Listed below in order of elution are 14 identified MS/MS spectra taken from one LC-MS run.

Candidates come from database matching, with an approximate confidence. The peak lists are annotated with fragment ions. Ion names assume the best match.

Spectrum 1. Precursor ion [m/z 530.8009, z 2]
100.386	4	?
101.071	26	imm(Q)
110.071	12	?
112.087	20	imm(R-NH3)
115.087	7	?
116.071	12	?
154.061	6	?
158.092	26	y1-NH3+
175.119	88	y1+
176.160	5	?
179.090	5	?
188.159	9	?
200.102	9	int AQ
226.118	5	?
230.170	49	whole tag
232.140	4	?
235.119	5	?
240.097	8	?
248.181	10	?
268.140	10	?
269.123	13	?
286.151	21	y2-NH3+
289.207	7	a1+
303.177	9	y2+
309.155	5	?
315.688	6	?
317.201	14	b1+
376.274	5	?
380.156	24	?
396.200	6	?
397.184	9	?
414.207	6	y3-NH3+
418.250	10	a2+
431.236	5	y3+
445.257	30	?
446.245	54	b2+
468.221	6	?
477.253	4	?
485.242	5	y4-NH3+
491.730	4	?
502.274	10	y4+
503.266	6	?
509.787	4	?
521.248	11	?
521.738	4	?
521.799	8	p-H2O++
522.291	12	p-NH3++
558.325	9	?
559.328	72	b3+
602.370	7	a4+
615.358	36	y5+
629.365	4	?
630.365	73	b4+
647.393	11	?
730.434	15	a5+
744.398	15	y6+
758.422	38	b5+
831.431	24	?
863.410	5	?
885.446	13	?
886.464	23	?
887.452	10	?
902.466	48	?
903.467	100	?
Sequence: (+229.16)-SELAQQR
Estimated probability: 99%
Calculated monoisotopic mass: 1059.5876 Da
Error: -0.3 ppm
Observed mass: 1059.587 Da

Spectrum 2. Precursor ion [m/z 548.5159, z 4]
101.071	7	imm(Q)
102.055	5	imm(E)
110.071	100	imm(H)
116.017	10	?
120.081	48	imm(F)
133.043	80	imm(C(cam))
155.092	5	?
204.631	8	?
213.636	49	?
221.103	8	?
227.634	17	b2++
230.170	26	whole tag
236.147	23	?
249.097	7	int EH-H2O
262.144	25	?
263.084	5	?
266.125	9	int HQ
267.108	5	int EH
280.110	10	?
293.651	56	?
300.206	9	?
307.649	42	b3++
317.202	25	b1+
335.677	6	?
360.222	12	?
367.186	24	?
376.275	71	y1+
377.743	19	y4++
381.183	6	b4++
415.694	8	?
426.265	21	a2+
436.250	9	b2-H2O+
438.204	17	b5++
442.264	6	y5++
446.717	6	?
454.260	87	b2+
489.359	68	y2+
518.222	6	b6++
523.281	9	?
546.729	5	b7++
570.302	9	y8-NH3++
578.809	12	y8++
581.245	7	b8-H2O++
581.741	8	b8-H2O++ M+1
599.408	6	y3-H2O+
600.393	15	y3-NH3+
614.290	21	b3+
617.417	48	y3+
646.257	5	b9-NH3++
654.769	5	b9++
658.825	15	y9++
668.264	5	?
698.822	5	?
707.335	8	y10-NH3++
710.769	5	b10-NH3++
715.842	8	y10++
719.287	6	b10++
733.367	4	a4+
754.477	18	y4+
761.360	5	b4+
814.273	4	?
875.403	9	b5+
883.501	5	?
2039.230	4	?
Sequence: (+229.16)-SHC(+57.02)FNC(+57.02)GSEEHQIK(+229.16)
Estimated probability: 99%
Calculated monoisotopic mass: 2190.0352 Da
Error: -0.3 ppm
Protein match: Zinc finger CCHC domain-containing protein 8 (ZCCHC8, Q5F3D1)
Organism: Gallus gallus
Observed mass: 2190.034 Da

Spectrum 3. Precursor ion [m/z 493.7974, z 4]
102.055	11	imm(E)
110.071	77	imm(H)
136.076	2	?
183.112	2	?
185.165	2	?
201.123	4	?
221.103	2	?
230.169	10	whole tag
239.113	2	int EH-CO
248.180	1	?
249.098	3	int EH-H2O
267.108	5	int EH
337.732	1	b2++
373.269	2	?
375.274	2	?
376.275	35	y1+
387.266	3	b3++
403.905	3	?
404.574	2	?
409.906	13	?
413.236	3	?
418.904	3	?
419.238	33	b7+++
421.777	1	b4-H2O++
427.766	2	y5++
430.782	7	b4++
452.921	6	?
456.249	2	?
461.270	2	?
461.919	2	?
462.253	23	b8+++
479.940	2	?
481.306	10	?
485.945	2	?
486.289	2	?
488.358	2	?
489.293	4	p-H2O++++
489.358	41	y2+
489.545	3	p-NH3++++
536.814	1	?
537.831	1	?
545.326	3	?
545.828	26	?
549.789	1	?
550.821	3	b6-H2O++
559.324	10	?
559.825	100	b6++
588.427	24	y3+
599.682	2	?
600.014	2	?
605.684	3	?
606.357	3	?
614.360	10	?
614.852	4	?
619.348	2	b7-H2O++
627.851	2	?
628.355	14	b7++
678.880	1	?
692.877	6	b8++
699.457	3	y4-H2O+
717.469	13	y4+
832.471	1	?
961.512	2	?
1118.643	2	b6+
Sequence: (+229.16)-SK(+229.16)VSEEHEVIK(+229.16)
Estimated probability: 99%
Calculated monoisotopic mass: 1971.1609 Da
Error: -0.2 ppm
Observed mass: 1971.160 Da

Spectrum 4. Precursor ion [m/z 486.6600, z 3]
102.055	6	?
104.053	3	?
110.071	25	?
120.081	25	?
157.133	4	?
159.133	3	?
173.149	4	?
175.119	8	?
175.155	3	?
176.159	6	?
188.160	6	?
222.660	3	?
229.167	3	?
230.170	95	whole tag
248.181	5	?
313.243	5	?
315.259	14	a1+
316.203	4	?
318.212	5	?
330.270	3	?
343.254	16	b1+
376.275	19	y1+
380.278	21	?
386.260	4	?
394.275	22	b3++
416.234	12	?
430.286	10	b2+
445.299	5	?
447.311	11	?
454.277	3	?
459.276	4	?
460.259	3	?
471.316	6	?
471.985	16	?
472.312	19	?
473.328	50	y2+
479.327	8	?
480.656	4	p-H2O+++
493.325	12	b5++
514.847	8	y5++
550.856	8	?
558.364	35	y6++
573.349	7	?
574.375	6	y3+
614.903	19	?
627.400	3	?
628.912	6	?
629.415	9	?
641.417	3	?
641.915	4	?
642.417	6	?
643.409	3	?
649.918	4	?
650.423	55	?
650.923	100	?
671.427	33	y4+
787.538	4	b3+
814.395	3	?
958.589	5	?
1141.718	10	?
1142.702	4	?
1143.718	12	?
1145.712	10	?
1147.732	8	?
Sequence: (+229.16)-ISK(+229.16)PTPK(+229.16)
Estimated probability: 99%
Calculated monoisotopic mass: 1456.9586 Da
Error: -0.3 ppm
Observed mass: 1456.958 Da

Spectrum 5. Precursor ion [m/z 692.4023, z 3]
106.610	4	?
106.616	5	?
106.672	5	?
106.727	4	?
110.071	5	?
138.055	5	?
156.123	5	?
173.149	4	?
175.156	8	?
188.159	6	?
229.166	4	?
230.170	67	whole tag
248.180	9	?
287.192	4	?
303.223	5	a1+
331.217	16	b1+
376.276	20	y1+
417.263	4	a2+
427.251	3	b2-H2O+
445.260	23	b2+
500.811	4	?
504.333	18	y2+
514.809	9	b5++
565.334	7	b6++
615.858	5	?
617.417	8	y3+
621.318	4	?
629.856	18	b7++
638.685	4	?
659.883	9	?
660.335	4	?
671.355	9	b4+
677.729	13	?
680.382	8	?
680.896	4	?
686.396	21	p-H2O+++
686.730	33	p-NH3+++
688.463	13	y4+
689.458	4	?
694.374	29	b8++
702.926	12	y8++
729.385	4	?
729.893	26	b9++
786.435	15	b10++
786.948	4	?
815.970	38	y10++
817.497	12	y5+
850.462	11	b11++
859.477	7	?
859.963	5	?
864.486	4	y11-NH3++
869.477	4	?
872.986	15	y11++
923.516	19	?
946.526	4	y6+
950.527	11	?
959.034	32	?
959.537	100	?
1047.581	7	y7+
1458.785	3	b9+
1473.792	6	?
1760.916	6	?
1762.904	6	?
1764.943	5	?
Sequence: (+229.16)-TNPEK(+229.16)TEEALQK(+229.16)
Estimated probability: 99%
Calculated monoisotopic mass: 2074.1879 Da
Error: -1.3 ppm
Protein match: Capping protein regulator and myosin 1 linker 1 (CARMIL1, A0A1D5PTP4)
Organism: Gallus gallus
Observed mass: 2074.185 Da

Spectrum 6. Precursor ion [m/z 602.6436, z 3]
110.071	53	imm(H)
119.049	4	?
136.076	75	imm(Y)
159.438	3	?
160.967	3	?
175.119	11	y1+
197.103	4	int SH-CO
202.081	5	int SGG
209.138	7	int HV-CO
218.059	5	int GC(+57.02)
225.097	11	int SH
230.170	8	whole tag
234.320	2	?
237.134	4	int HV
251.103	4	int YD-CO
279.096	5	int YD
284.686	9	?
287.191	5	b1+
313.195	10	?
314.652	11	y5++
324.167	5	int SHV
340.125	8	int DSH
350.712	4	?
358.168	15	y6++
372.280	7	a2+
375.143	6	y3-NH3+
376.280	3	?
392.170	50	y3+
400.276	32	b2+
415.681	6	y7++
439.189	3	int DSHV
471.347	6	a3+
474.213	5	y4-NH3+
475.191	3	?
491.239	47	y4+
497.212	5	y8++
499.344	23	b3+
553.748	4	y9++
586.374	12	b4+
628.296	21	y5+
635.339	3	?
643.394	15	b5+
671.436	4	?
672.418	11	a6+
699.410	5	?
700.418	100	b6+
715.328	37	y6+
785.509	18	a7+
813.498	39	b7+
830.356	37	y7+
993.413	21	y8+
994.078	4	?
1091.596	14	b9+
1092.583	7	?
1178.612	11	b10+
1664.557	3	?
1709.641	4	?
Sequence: (+229.16)-GLVSGGLYDSHVGC(+57.02)R
Estimated probability: 99%
Calculated monoisotopic mass: 1804.9093 Da
Error: -0.2 ppm
Protein match: Cathepsin B (CTSB, P43233)
Organism: Gallus gallus
Observed mass: 1804.909 Da

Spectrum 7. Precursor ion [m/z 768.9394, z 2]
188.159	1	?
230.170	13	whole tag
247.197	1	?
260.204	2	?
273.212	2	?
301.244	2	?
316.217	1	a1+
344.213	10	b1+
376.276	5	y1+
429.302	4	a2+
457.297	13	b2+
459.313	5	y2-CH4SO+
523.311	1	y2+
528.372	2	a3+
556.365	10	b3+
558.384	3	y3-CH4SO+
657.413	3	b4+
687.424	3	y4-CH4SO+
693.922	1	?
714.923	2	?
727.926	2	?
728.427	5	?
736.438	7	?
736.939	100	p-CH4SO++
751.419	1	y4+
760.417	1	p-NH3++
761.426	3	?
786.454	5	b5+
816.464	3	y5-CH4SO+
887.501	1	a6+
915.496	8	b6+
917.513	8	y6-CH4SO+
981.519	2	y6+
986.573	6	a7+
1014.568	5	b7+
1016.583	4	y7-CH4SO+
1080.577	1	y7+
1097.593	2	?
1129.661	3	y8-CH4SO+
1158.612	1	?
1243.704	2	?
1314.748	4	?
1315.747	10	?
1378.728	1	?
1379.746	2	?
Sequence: (+229.16)-NLVTEEVM(+15.99)K(+229.16)
Estimated probability: 99%
Calculated monoisotopic mass: 1535.8635 Da
Error: +0.5 ppm
Observed mass: 1535.864 Da

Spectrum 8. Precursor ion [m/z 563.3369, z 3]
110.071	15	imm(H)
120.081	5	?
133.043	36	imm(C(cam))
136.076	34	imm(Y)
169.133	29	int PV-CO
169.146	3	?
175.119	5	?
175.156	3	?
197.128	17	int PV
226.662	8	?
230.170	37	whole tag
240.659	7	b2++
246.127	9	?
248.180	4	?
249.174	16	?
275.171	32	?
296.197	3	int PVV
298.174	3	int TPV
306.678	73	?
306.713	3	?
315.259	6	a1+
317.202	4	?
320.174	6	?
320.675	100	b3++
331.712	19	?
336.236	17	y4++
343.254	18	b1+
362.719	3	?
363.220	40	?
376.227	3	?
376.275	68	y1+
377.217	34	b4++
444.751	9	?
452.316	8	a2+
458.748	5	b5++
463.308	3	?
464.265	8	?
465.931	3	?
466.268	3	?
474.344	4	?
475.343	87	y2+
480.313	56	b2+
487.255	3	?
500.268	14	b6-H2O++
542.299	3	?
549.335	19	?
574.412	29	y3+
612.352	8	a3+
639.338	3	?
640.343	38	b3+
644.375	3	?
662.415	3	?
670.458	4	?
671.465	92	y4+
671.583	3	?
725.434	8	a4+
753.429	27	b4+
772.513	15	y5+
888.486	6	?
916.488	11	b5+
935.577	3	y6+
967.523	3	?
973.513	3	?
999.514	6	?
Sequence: (+229.16)-LHC(+57.02)LYTPVVK(+229.16)
Estimated probability: 99%
Calculated monoisotopic mass: 1686.9897 Da
Error: -0.5 ppm
Protein match: Phosphatidylinositol-3,4,5-trisphosphate dependent Rac exchange factor 1 (PREX1, A0A8V0ZX63)
Organism: Gallus gallus
Observed mass: 1686.989 Da

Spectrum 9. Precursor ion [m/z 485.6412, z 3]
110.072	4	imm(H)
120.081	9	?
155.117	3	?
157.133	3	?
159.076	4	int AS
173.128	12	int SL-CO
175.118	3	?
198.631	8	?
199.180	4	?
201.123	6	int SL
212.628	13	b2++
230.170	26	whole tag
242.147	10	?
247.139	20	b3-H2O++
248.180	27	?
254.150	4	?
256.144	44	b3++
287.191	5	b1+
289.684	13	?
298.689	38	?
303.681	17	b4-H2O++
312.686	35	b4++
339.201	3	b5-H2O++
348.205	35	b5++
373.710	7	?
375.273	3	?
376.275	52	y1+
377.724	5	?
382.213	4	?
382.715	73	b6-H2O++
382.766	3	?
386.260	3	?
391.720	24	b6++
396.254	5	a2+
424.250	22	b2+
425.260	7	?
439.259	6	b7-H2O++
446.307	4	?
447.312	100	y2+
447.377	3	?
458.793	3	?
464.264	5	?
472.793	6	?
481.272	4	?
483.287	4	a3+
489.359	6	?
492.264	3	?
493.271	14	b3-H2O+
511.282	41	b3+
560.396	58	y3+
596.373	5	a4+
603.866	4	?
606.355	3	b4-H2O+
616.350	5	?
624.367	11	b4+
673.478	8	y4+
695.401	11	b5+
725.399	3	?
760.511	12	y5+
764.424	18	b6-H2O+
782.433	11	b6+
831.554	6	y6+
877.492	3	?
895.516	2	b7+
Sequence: (+229.16)-GHSLASLLAK(+229.16)
Estimated probability: 99%
Calculated monoisotopic mass: 1453.9022 Da
Error: -0.3 ppm
Protein match: Dual E2 ubiquitin-conjugating enzyme/E3 ubiquitin-protein ligase BIRC6 (BIRC6, A0A8V0XP61)
Organism: Gallus gallus
Observed mass: 1453.902 Da

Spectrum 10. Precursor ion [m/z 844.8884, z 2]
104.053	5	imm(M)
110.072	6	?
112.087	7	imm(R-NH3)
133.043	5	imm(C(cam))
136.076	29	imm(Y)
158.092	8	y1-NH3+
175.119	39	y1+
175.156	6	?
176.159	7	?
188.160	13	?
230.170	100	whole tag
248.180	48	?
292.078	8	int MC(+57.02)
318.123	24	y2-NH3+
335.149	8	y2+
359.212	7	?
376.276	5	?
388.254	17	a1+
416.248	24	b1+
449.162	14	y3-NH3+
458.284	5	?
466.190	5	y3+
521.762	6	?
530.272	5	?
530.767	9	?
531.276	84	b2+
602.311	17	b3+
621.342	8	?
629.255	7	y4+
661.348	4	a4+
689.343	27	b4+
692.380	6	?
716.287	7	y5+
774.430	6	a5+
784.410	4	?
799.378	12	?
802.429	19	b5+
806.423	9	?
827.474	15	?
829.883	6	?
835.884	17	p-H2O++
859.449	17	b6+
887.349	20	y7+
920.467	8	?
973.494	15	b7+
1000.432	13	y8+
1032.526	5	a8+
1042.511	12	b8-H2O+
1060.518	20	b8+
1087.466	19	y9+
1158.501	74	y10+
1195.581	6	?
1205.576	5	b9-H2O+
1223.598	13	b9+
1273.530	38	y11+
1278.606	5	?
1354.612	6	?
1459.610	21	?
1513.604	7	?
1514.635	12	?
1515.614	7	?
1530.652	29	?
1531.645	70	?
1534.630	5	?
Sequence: (+229.16)-WDASLGNSYMC(+57.02)R
Estimated probability: 99%
Calculated monoisotopic mass: 1687.7650 Da
Error: -1.6 ppm
Protein match: Lysosome-associated membrane glycoprotein 2 (LAMP2, Q90617)
Organism: Gallus gallus
Observed mass: 1687.762 Da

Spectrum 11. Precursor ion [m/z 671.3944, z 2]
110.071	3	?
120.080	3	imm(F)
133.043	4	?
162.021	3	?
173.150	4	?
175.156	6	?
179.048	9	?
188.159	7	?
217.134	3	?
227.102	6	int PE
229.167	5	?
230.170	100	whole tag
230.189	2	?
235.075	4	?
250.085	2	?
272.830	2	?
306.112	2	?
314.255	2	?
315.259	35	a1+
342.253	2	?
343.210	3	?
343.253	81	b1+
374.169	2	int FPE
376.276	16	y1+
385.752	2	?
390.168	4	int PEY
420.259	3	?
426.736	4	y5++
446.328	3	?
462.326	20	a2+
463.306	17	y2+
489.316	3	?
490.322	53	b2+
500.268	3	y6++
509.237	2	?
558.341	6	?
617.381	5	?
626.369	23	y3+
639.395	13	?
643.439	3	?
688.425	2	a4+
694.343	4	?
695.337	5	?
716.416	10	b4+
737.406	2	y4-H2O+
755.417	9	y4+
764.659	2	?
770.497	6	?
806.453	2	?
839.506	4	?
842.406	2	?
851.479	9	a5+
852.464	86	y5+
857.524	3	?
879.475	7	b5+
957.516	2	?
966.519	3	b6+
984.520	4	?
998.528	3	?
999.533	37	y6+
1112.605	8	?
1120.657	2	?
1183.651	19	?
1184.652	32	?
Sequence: (+229.16)-LFPEYSK(+229.16)
Estimated probability: 99%
Calculated monoisotopic mass: 1340.7746 Da
Error: -0.3 ppm
Observed mass: 1340.774 Da

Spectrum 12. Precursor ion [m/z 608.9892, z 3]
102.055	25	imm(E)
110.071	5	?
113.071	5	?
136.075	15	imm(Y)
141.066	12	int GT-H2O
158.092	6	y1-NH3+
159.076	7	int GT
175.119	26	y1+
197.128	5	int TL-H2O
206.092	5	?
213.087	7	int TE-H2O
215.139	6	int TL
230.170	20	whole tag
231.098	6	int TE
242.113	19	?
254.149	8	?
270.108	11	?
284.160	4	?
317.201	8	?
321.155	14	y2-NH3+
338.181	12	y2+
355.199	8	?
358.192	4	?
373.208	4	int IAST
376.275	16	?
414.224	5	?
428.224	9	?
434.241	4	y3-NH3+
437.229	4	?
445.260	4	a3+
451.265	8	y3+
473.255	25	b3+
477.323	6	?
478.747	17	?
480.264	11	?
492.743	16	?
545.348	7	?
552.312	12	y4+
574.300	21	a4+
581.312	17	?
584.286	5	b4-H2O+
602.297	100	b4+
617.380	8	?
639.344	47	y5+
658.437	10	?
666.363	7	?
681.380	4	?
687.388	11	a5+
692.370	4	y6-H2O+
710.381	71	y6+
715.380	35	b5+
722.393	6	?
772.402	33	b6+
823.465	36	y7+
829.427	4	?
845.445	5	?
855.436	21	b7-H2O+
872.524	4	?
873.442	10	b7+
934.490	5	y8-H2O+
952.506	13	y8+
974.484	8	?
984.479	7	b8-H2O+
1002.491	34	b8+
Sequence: (+229.16)-GGEELGTEIASTLYR
Estimated probability: 99%
Calculated monoisotopic mass: 1823.9468 Da
Error: -0.6 ppm
Protein match: Ribosomal RNA-processing protein 42 (EXOSC7, A0A8V0Z0X7)
Organism: Gallus gallus
Observed mass: 1823.946 Da

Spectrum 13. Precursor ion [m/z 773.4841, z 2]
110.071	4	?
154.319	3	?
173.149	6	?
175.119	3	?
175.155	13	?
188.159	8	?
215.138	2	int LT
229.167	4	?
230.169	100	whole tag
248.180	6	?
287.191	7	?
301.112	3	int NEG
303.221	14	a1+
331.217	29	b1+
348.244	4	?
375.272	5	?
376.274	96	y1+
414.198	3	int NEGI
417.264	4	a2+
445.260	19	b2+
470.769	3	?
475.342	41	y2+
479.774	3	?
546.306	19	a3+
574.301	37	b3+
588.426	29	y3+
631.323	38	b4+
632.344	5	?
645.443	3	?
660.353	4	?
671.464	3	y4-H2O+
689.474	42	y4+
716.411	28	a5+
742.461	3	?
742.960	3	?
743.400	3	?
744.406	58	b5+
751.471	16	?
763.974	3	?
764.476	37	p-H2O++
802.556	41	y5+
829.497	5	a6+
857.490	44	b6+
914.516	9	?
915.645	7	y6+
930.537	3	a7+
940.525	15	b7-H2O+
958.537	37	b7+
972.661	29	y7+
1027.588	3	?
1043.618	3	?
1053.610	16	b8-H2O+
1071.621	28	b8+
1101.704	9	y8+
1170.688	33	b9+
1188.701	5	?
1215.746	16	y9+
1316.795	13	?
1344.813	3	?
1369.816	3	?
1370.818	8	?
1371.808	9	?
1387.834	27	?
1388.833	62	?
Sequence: (+229.16)-TNEGILTLVK(+229.16)
Estimated probability: 99%
Calculated monoisotopic mass: 1544.9543 Da
Error: -0.4 ppm
Protein match: Desmoglein 2 (DSG2, A0A8V0XGN8)
Organism: Gallus gallus
Observed mass: 1544.954 Da

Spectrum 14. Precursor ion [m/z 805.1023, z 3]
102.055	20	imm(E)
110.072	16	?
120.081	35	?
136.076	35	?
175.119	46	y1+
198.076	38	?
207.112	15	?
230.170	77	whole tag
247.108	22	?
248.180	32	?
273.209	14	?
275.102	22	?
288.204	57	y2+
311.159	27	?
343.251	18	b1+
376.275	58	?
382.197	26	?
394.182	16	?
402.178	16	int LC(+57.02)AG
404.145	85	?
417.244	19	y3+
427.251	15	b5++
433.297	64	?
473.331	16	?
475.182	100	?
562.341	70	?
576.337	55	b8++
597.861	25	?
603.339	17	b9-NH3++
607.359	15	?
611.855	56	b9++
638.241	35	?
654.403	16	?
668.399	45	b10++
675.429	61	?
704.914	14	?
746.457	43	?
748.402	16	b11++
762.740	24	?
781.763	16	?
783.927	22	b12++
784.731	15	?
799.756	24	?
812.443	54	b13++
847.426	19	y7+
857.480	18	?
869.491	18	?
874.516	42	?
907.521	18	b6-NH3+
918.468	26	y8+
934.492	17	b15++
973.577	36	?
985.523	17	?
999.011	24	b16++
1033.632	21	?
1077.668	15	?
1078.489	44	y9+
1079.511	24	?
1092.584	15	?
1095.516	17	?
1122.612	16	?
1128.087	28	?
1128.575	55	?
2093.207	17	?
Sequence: (+229.16)-LQRPEALNALC(+57.02)AGLMEELR
Estimated probability: 99%
Calculated monoisotopic mass: 2412.2820 Da
Error: +1.3 ppm
Protein match: Enoyl-CoA hydratase, mitochondrial (ECHS1, A0A8V0ZRA3)
Organism: Gallus gallus
Observed mass: 2412.285 Da

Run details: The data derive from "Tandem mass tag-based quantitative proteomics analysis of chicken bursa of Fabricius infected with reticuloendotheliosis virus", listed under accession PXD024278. Species: Gallus gallus. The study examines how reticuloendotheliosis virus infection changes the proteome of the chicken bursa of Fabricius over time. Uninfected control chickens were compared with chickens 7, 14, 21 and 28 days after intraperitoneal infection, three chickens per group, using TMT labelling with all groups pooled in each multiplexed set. Cleaved with trypsin. Spectra were recorded on Q Exactive Plus using HCD fragmentation.